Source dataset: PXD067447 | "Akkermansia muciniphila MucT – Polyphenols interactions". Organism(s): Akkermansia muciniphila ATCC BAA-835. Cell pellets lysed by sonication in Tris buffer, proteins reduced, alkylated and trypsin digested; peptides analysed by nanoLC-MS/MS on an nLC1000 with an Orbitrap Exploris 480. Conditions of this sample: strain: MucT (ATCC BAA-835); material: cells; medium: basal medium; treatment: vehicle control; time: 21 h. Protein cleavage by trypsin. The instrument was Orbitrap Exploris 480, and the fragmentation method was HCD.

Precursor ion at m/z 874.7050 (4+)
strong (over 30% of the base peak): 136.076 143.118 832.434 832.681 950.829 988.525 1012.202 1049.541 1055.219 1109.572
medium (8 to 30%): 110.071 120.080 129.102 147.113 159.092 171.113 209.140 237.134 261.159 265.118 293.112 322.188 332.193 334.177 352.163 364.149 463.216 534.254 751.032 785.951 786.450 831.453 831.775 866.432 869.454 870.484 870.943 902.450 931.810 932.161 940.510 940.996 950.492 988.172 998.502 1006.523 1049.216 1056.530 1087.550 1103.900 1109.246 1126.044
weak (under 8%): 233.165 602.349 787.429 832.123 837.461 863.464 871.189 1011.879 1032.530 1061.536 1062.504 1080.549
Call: AVYEALGWDVRQIDGHDIRAIESAVEAAKNAK
Match confidence: 90%
Alternative assignments: -
Modifications: none; Elemental formula: C153H243N45O49; Calculated monoisotopic mass: 3494.7906 Da; Precursor mass error: +0.1 ppm; Share of listed intensity explained: 43%; Source protein: Transketolase (Amuc_0530, B2UNZ8); Location: 215-246; Measured neutral mass: 3494.791 Da
Explained peaks:
y21-H2O++: 1109.57
y10+: 988.53
a2+: 143.12
immonium Y: 136.08
b2+: 171.11
y15++ M+1: 786.45
y1-H2O+: 129.10
y15++: 785.95
y26+++: 950.49
internal YEA: 364.15
immonium H: 110.07
b5+: 534.25
b4+: 463.22
y18++: 940.51
y1+: 147.11
y24+++: 869.45
y30+++: 1109.25
y3+: 332.19
y27+++: 988.17
b3+: 334.18
immonium W: 159.09
y28+++: 1011.88